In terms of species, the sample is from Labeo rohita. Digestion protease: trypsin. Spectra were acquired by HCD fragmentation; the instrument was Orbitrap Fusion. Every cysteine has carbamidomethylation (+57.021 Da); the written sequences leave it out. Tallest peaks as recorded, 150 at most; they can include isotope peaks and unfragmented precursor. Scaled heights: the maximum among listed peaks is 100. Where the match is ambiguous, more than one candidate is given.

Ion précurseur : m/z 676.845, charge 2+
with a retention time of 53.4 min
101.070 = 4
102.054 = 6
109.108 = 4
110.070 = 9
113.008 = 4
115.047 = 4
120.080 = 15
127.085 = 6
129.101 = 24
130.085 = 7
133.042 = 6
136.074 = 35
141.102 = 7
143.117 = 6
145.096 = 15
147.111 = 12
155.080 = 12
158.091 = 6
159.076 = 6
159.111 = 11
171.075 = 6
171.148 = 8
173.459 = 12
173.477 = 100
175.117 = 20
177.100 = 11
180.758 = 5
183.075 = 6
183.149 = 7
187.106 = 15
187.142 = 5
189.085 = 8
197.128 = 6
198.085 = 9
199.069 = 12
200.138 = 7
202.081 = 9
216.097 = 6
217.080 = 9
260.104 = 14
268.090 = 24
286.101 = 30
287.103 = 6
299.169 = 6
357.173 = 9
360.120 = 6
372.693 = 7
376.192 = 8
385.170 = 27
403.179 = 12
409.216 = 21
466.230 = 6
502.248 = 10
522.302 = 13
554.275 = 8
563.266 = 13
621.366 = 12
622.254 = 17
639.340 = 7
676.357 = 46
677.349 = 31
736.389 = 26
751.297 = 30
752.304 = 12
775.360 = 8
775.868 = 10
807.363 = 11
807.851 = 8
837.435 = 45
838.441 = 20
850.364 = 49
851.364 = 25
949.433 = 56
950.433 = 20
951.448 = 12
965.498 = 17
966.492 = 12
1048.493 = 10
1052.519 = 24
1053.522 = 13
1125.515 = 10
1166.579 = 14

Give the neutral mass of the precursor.
1351.675 Da, the result of (m/z minus 1.00728) times 2.

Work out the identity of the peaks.
y1 at 175.12, y3 at 409.22, y4 at 522.30, y5 at 621.37, y6 at 736.39, y7 at 837.44, y8 at 965.50, y9 at 1052.52, y10 at 1166.58, b2 at 187.11, y1-NH3 at 158.09, a2 at 159.11, immonium Q at 101.07, immonium F at 120.08, y7 iso1 at 838.44, y9 iso1 at 1053.52

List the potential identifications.
VSNSQTDVISFR
Estimated confidence: 99%
Probable second peptide in the scan: DTSVVVEMDNSR (2+), giving b2 at 217.08, y3 at 376.19, b4 at 403.18, b5 at 502.25, y5 at 622.25, y6 at 751.30, y7 at 850.36, y8 at 949.43, y9 at 1048.49